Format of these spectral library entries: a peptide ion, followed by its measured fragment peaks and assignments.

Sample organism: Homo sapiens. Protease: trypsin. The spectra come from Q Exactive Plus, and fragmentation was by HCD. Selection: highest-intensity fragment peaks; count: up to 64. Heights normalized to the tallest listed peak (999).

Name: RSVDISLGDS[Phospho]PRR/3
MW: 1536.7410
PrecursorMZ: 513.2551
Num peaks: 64
102.055 44
110.072 60
112.087 63 Imm-R-NH3
115.087 70
120.081 21
129.102 230
130.086 49
136.076 70
139.087 44
140.082 22
147.112 60
157.108 44 y1-H2O
158.093 34 y1-NH3
167.081 16
173.128 64 internal-IS-CO
175.119 231 y1
201.123 49 internal-IS
214.640 191 y3++
217.081 81
240.134 19
240.638 26
241.081 18
245.076 71
249.150 177 y4-H3PO4++
272.171 53
288.203 20
298.150 22
306.665 47 y5-H3PO4++
320.672 25 b6-H2O++
329.677 16 b6++
335.174 53 y6-H3PO4++
343.207 18 b3
391.715 75 y7-H3PO4++
435.232 54 y8-H3PO4++
441.208 26 b4-NH3
458.235 393 b4
465.266 18
468.918 19
474.590 25
474.920 160
480.265 16
480.595 999 p-H3PO4+++
480.857 16
486.932 23
491.774 164 y9-H3PO4++
497.289 20 y4-H3PO4
571.318 102 b5
595.293 22
609.311 24
627.325 26
630.355 18 a6
633.832 49
638.333 25
640.341 98 b6-H2O
642.331 89 y12-H3PO4++
642.840 95
652.312 151
658.349 159 b6
669.343 86 y6-H3PO4
690.867 18
709.371 16
743.442 17
869.445 16 y8-H3PO4
943.476 20 b9
Posterior probability: 99%

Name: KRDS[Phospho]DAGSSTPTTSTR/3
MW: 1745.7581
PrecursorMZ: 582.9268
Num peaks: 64
110.071 239
112.087 93 Imm-R-NH3
115.087 43
116.071 32
129.102 197
136.076 32
157.108 32 y1-H2O
171.076 108
171.112 94 internal-TP-CO
174.896 43
175.119 349 y1
199.107 80 internal-TP
212.851 506
231.124 46
270.204 33
272.171 37
294.663 35
310.828 29
314.163 31
327.193 44
328.159 44 b6-H3PO4++
330.235 107
330.774 274
331.676 350 y6++
347.668 30
348.783 42
356.672 75 b7-H3PO4++
363.154 40
363.199 115 y3
382.674 30
391.180 76 internal-TTST
464.244 227 y4
465.254 30
469.251 35 b4-H3PO4
474.685 87
476.215 43
478.897 32
484.184 31 b9-NH3++
484.565 42
550.984 30
565.295 355 y5
566.289 122
575.284 35
618.318 35
644.333 107 y6-H2O
645.323 31 y6-NH3
650.619 33
656.289 31
662.346 999 y6
682.261 29 b5
686.901 47
696.407 34
708.413 88
712.328 81
727.378 44
736.385 36
748.389 79
748.887 80
756.904 93
763.394 40 y7
781.354 31
868.396 40
951.411 39
959.456 31
Posterior probability: 98%

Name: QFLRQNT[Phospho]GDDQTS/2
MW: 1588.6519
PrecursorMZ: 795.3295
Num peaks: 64
101.071 495 a1
106.050 281 y1
110.071 167
112.087 432 Imm-R-NH3
115.087 257
120.081 235 Imm-F
129.102 999
133.061 232
171.076 116
175.118 243
189.087 478 y2-H2O
207.097 772 y2
213.087 225
231.113 438
232.140 336
243.134 203
244.093 393 internal-DQ
248.139 590 a2
256.092 113
258.122 176 b2-H2O
272.171 237
276.134 403 b2
282.107 179
286.139 251
300.118 250
317.144 257 y3-H2O
371.119 186
389.219 109 b3
426.726 209
455.730 109
512.753 250
513.247 552
528.293 308 b4-NH3
545.319 281 b4
561.748 382 b9-H2O++
570.265 987
570.759 697
578.777 290
579.273 409 b10-H3PO4++
619.251 205 b10-H2O++
625.783 184
634.291 297
643.301 189 b11-H3PO4++
656.358 331 b5-NH3
673.376 204 b5
675.802 183
737.344 187
745.834 229
766.452 107
767.466 347
770.399 686 b6-NH3
787.421 449 b6
788.410 116
853.431 346
870.455 412 b7-H3PO4
1025.484 324
1026.470 113
1042.499 307 b9-H3PO4
1043.487 288
1123.456 227 b9-NH3
1140.506 410
1141.495 105
1157.535 393 b10-H3PO4
1158.516 237
Posterior probability: 90%

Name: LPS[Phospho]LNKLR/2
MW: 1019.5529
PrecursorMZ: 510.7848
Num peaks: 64
102.055 118
103.039 48
110.072 443
112.087 119 Imm-R-NH3
114.055 102
115.087 138
120.081 455
129.102 717
130.065 119
130.086 38
136.075 86
139.087 47
141.102 82
143.118 81
155.081 43
155.117 90
158.092 97 y1-NH3
159.092 39
159.113 139
167.081 106
173.128 47
175.119 655 y1
183.113 134
183.149 183 a2
187.107 159
197.128 39
211.106 42
211.144 120 b2
226.118 136
232.140 275
237.134 123
243.145 38 internal-NK
250.154 44
255.145 44
276.144 37
280.165 379 b3-H3PO4
288.202 173 y2
297.156 47
334.217 40
339.205 40
348.213 132
356.726 535 y6-H3PO4++
361.197 91
361.717 110
362.214 43
370.724 645
396.249 50
405.253 586 y7-H3PO4++
414.258 138
416.298 183 y3
452.788 86
453.282 86
461.795 442 p-H3PO4++
474.282 112
530.340 306 y4
620.370 48
643.424 359 y5
695.422 150
712.445 516 y6-H3PO4
723.425 45
730.460 42
740.440 999
809.501 311 y7-H3PO4
810.491 85
Posterior probability: 99%